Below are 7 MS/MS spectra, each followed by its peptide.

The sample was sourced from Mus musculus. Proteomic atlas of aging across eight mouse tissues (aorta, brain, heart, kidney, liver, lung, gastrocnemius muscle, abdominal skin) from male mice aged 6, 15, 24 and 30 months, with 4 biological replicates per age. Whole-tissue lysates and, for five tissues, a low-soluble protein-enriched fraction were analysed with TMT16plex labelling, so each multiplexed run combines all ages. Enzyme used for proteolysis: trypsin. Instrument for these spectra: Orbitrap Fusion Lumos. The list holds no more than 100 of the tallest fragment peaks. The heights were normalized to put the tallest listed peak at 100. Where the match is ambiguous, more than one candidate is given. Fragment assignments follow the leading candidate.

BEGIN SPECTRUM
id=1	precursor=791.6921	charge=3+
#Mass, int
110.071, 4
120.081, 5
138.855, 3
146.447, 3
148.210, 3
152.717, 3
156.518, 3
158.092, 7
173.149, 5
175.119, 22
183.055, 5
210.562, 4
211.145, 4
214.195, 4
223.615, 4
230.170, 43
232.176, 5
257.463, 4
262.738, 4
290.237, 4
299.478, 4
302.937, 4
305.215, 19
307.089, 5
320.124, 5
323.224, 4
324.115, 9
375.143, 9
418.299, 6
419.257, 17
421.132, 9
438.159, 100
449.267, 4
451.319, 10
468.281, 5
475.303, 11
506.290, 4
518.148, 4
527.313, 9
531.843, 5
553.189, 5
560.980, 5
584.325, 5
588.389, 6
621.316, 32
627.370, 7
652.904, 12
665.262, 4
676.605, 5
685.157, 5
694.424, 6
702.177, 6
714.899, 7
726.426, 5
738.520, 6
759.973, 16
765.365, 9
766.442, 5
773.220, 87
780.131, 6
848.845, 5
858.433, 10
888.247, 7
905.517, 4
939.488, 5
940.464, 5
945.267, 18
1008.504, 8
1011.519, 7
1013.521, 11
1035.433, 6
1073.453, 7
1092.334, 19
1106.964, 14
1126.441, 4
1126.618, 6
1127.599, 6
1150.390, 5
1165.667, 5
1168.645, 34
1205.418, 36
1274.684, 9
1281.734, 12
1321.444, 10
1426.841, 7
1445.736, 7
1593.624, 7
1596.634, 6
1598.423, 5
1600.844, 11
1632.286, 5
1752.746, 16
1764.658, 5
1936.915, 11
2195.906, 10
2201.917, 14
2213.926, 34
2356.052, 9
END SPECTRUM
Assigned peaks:
175.12: y(1) +R
324.12: y(2) +C[+45.9877]
438.16: y(3) +N
553.19: y(4) +D
702.18: y(5) +C[+45.9877]
773.22: y(6) +A
888.25: y(7) +D
945.27: y(8) +G
1092.33: y(9) +F
1205.42: y(10) +I
1752.75: y(12) +K[+304.2071]D
419.26: b(1) +[+304.2071]-N
506.29: b(2) +S
621.32: b(3) +D
527.31: b(4)^2+ +K[+304.2071]
1168.65: b(5) +D
1281.73: b(6) +I
714.90: b(7)^2+ +F
1600.84: b(9) +GD
158.09: y(1)-17
307.09: y(2)-17
421.13: y(3)-17
685.16: y(5)-17
320.12: internal FGD
120.08: immonium F
305.22: tag ion
Sequences that fit: {"[+304.2071]-NSDK[+304.2071]DIFGDAC[+45.9877]DNC[+45.9877]R": "good"}
Protein: Thrombospondin-4 (Thbs4, Q9Z1T2)

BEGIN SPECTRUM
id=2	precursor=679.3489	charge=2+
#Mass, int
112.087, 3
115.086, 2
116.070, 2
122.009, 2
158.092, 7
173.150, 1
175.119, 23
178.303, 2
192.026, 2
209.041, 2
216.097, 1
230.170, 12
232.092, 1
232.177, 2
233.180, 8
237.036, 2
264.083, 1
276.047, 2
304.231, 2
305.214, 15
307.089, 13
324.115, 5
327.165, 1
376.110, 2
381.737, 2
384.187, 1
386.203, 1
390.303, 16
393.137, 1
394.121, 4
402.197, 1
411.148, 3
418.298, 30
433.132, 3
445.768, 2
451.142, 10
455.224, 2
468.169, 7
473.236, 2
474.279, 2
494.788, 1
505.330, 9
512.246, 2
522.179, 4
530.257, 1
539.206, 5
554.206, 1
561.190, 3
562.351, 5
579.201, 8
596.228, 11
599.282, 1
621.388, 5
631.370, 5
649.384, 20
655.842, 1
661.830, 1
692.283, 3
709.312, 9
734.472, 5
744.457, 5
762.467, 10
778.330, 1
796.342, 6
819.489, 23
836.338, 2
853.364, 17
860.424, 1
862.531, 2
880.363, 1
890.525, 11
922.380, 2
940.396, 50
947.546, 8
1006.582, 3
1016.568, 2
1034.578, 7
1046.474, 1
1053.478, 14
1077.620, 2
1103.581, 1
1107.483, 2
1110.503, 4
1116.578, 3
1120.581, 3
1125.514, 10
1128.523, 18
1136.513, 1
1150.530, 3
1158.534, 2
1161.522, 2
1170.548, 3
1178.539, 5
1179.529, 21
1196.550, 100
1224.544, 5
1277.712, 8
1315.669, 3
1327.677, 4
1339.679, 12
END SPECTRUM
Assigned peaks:
175.12: y(1) +R
324.12: y(2) +C[+45.9877]
411.15: y(3) +S
468.17: y(4) +G
539.21: y(5) +A
596.23: y(6) +G
709.31: y(7) +L
796.34: y(8) +S
853.36: y(9) +G
940.40: y(10) +S
418.30: b(1) +[+304.2071]-L
505.33: b(2) +S
562.35: b(3) +G
649.38: b(4) +S
762.47: b(5) +L
819.49: b(6) +G
890.53: b(7) +A
947.55: b(8) +G
1034.58: b(9) +S
158.09: y(1)-17
307.09: y(2)-17
393.14: y(3)-18
394.12: y(3)-17
451.14: y(4)-17
522.18: y(5)-17
579.20: y(6)-17
692.28: y(7)-17
778.33: y(8)-18
836.34: y(9)-17
922.38: y(10)-18
631.37: b(4)-18
744.46: b(5)-18
1016.57: b(9)-18
390.30: a(1)
621.39: a(4)
734.47: a(5)
862.53: a(7)
1006.58: a(9)
209.04: internal SC[+45.9877]-28
216.10: internal AGS
232.09: internal SGS
237.04: internal SC[+45.9877]
112.09: immonium R-17
305.21: tag ion
Sequences that fit: {"[+304.2071]-LSGSLGAGSC[+45.9877]R": "good"}
Protein: Keratin, type I cytoskeletal 17 (Krt17, Q9QWL7)

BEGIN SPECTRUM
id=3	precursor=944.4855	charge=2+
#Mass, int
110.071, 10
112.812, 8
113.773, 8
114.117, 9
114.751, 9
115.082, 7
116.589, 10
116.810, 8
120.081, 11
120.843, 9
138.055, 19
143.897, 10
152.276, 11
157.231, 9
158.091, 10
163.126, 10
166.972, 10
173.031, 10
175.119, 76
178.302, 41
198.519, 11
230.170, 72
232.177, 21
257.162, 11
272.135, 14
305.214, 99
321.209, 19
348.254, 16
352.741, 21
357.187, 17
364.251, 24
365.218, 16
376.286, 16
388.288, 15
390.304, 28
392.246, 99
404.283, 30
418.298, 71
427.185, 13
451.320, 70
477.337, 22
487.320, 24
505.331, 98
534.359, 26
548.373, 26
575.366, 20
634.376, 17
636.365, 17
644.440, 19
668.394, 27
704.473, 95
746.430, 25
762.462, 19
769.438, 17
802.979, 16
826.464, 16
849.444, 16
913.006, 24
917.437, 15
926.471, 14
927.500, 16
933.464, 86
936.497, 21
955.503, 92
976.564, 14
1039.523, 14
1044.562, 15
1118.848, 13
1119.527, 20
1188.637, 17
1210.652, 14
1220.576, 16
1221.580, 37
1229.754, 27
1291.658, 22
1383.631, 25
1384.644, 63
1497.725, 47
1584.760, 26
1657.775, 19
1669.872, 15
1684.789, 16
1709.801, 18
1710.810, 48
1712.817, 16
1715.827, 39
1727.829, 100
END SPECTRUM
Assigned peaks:
175.12: y(1) +R
933.46: y(8)
1119.53: y(10) +GE
1220.58: y(11) +T
1383.63: y(12) +Y
392.25: b(1) +[+304.2071]-S
505.33: b(2) +I
668.39: b(3) +Y
769.44: b(4) +T
826.46: b(5) +G
955.50: b(6) +E
158.09: y(1)-17
272.14: y(2)-17
487.32: b(2)-18
364.25: a(1)
477.34: a(2)
305.21: tag ion
Sequences that fit: {"[+304.2071]-SIYTGEPALTC[+45.9877]INR": "good"}
Protein: E3 ubiquitin-protein ligase SH3RF2 (Sh3rf2, Q8BZT2)

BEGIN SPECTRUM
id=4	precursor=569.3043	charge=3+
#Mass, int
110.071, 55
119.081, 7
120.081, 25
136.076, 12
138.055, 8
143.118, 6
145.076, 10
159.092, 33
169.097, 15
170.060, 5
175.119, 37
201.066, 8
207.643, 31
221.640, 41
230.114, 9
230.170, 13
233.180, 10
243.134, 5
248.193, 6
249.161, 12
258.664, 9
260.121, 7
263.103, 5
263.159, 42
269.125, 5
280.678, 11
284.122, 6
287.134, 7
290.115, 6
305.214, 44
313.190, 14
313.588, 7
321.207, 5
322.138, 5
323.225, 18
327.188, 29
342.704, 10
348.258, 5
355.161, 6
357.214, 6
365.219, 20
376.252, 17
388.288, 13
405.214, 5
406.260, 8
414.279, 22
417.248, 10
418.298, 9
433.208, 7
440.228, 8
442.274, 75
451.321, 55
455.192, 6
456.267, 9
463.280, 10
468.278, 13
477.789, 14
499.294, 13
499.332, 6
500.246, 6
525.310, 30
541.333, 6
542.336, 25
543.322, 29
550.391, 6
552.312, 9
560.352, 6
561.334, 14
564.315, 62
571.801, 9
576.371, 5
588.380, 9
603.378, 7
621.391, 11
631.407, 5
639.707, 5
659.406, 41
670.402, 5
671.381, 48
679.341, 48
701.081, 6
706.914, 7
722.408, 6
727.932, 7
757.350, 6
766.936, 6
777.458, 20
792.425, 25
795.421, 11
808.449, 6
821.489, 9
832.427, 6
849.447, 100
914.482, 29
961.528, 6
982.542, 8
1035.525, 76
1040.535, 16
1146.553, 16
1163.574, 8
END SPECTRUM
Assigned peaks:
175.12: y(1) +R
417.25: y(3) +LE
564.32: y(4) +F
679.34: y(5) +D
792.43: y(6) +I
849.45: y(7) +G
1035.53: y(8) +W
442.27: b(1) +[TMTpro]-H
221.64: b(1)^2+
543.32: b(2) +T
671.38: b(3) +Q
914.48: b(5) +WG
571.80: b(7)^2+ +ID
287.13: y(2)-17
832.43: y(7)-17
1146.55: y(9)-17
525.31: b(2)-18
263.16: b(2)-18^2+
327.19: b(3)-18^2+
414.28: a(1)
230.11: internal TQ
243.13: internal LE
263.10: internal DF
433.21: internal GIDF
110.07: immonium H
120.08: immonium F
159.09: immonium W
305.21: tag ion
Sequences that fit: {"[TMTpro]-HTQWGIDFLER": "firm"}
PTMs: a TMTpro tag on the N-terminus
Molecular formula: C72[13C]7H117N19[15N]2O21
Bonds covered: 9 of 10
Protein: Formin-binding protein 1-like (Fnbp1l, Q8K012)
Stretches of unproven order: L9-E10

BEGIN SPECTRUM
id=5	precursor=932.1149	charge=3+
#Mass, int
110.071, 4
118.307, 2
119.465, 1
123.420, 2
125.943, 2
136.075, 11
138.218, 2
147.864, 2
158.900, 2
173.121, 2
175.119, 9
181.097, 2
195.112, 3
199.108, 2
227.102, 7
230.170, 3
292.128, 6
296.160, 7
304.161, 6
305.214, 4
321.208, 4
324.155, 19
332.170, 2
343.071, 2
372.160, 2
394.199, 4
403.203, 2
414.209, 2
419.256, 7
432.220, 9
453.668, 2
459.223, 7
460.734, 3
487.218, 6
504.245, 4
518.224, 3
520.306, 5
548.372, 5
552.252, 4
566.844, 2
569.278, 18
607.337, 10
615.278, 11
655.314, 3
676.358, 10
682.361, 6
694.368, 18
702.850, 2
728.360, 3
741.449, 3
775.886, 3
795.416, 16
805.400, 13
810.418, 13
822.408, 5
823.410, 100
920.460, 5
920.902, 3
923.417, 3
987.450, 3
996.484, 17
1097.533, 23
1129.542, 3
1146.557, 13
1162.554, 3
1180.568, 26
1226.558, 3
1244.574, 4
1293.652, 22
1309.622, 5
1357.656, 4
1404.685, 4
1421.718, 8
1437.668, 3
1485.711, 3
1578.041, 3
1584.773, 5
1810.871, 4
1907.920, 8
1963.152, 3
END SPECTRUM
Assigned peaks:
175.12: y(1) +R
304.16: y(2) +E
432.22: y(3) +Q
569.28: y(4) +H
682.36: y(5) +I
810.42: y(6) +Q
996.48: y(8) +GE
1097.53: y(9) +T
1244.57: y(10) +M[Oxidation]
1357.66: y(11) +L
1485.71: y(12) +Q
419.26: b(1) +[TMTpro]-N
520.31: b(2) +T
607.34: b(3) +S
694.37: b(4) +S
823.41: b(5) +E
920.46: b(6) +P
1146.56: b(8) +PE
1309.62: b(9) +Y
1437.67: b(10) +Q
414.21: y(3)-18
552.25: y(4)-17
1180.57: y(10)-64
1226.56: y(10)-18
1293.65: y(11)-64
1421.72: y(12)-64
1584.77: y(13)-64
1810.87: y(15)-64
1907.92: y(16)-64
676.36: b(4)-18
805.40: b(5)-18
1129.54: b(8)-17
795.42: a(5)
195.11: internal PP
199.11: internal EP-28
227.10: internal EP
292.13: internal YQ
324.16: internal EPP
487.22: internal PPEY
518.22: internal PEYQ
615.28: internal PPEYQ
728.36: internal PPEYQL
110.07: immonium H
136.08: immonium Y
305.21: tag ion
Sequences that fit: {"[TMTpro]-NTSSEPPEYQLM[Oxidation]TGEQIHQER": "firm"}
PTMs: a TMTpro tag on the N-terminus and oxidation on M12
Molecular formula: C111[13C]7H185N31[15N]2O43S
Bonds covered: 18 of 20
Protein: Translation initiation factor IF-3, mitochondrial (Mtif3, Q9CZD5)
Stretches of unproven order: P7-E8, G14-E15

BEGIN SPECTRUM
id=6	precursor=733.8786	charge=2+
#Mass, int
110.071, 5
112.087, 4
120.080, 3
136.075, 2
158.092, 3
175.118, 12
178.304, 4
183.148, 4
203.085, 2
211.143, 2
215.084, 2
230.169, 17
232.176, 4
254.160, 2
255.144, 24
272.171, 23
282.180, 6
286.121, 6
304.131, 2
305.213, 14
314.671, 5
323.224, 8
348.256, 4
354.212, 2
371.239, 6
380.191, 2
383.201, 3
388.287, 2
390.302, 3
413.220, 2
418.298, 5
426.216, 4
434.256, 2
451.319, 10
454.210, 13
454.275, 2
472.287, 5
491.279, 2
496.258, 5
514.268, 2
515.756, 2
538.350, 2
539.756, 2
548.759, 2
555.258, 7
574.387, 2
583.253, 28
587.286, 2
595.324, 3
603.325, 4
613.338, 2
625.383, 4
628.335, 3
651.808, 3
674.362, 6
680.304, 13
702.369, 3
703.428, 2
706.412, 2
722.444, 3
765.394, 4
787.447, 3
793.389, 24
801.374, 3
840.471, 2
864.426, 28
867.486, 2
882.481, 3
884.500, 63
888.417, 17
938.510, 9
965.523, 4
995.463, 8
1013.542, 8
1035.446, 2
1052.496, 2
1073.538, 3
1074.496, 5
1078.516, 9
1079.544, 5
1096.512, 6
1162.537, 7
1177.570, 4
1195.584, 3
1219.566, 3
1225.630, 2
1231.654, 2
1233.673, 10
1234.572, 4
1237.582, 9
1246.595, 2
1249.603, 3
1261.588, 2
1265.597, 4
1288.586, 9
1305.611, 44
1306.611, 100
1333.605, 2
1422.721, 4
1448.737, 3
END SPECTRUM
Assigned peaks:
175.12: y(1) +R
272.17: y(2) +P
371.24: y(3) +V
472.29: y(4) +T
603.33: y(5) +M
674.36: y(6) +A
787.45: y(7) +I
884.50: y(8) +P
1013.54: y(9) +E
454.21: b(1) +[+304.2071]-C[+45.9877]
583.25: b(2) +E
680.30: b(3) +P
793.39: b(4) +I
864.43: b(5) +A
995.46: b(6) +M
1096.51: b(7) +T
1195.58: b(8) +V
158.09: y(1)-17
254.16: y(2)-18
255.14: y(2)-17
354.21: y(3)-17
454.28: y(4)-18
1177.57: b(8)-18
426.22: a(1)
555.26: a(2)
765.39: a(4)
183.15: internal PI-28
203.09: internal AM
211.14: internal PI
282.18: internal PIA
286.12: internal AMT-18
304.13: internal AMT
413.22: internal PIAM
514.27: internal PIAMT
613.34: internal PIAMTV
112.09: immonium R-17
305.21: tag ion
Sequences that fit: {"[+304.2071]-C[+45.9877]EPIAMTVPR": "good"}
Protein: Coronin-1A (Coro1a, O89053)

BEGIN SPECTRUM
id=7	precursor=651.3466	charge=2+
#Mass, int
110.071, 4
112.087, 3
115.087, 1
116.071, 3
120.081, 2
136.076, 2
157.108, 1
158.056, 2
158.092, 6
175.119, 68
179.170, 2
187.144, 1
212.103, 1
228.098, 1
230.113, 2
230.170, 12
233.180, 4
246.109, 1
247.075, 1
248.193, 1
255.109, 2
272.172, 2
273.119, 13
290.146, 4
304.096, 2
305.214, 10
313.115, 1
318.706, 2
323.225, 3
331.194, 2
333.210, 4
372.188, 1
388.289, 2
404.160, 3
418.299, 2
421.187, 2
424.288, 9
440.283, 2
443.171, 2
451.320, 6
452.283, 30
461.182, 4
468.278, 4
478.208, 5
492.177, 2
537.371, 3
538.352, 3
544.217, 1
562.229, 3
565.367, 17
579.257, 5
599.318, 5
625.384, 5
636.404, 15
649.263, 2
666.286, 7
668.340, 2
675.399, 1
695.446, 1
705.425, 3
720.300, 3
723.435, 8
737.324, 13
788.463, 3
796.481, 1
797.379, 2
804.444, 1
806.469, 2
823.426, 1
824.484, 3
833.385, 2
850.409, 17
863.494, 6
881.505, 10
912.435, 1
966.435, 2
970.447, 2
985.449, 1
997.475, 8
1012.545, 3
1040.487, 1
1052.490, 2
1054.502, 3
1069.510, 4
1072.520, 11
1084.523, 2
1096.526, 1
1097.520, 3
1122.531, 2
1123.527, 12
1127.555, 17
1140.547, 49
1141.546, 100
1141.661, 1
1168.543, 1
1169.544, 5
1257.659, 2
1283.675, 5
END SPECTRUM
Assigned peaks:
175.12: y(1) +R
290.15: y(2) +D
421.19: y(3) +M
478.21: y(4) +G
579.26: y(5) +T
666.29: y(6) +S
737.32: y(7) +A
850.41: y(8) +I
452.28: b(1) +[TMTpro]-F
565.37: b(2) +I
636.40: b(3) +A
723.44: b(4) +S
824.48: b(5) +T
881.51: b(6) +G
1012.55: b(7) +M
157.11: y(1)-18
158.09: y(1)-17
273.12: y(2)-17
404.16: y(3)-17
461.18: y(4)-17
562.23: y(5)-17
649.26: y(6)-17
720.30: y(7)-17
833.39: y(8)-17
705.43: b(4)-18
806.47: b(5)-18
863.49: b(6)-18
424.29: a(1)
537.37: a(2)
695.45: a(4)
228.10: internal STG-18
246.11: internal STG
247.08: internal MD
304.10: internal GMD
112.09: immonium R-17
120.08: immonium F
305.21: tag ion
Sequences that fit: {"[TMTpro]-FIASTGMDR": "firm"}
PTMs: a TMTpro tag on the N-terminus
Molecular formula: C50[13C]7H93N13[15N]2O17S
Bonds covered: 8 of 8
Protein: Pre-mRNA-processing factor 19 (Prpf19, Q99KP6)
Stretches of unproven order: none